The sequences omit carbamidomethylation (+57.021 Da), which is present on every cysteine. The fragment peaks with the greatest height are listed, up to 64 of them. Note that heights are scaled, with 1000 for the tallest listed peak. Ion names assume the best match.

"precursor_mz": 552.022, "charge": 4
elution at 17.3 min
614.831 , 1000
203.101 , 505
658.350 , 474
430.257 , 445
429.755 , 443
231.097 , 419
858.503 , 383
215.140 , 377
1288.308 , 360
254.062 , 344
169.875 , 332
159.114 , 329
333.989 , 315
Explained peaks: 858.503 y8; 429.755 y8²⁺; 614.831 y12²⁺; 658.350 y13²⁺; 231.097 b2; 203.101 a2; 430.257 y8²⁺ 13C
Call: TESVTSGPMSPEGSPSKSPSKK
Estimated probability: 0.60
Observed mass: 2204.059 Da

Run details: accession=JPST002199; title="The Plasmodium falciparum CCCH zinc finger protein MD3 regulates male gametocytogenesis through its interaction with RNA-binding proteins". BioID proximity labelling in gametocytes, streptavidin enrichment of biotinylated proteins, then LC-MS/MS proteomics. Conditions of this sample: organism: Plasmodium falciparum. Protein cleavage by trypsin. The technique used to fragment the peptides was HCD.